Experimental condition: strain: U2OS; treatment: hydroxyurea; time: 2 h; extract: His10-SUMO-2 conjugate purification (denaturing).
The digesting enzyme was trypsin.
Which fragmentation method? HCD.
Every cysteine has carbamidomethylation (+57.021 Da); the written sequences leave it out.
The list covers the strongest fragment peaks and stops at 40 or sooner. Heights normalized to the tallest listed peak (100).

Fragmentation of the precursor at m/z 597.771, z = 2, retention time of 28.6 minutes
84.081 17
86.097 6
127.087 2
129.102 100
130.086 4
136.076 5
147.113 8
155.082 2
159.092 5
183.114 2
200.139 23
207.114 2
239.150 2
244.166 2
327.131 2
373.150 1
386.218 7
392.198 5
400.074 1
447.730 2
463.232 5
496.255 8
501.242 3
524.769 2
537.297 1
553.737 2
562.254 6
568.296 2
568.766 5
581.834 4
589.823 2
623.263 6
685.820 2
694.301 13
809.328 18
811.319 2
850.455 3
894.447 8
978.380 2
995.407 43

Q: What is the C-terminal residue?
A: Lysine (K)

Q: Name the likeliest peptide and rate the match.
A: AKWDACANMK
Match confidence: 0.90

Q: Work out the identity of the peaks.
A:
y(1)-H2O 129.102
y(8) 995.407
b(2) 200.139
y(7) 809.328
K-NH3 immonium 84.081
y(6) 694.301
y(1) 147.113
b(3) 386.218
y(9)++ 562.254
y(5) 623.263
y(3) 392.198
W immonium 159.092
y(4) 463.232
y(1)-NH3 130.086
b(4) 501.242
y(8)-NH3 978.380
y(9)-NH3++ 553.737
b(2)-NH3 183.114
int. WDA 373.150

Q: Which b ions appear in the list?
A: b2, b3 and b4.

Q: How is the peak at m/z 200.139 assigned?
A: The peak at m/z 200.139 belongs to b(2), i.e. the first 2 residues (AK), charge 1+.

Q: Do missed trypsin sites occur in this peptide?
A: Number missed: 1, directly after K2.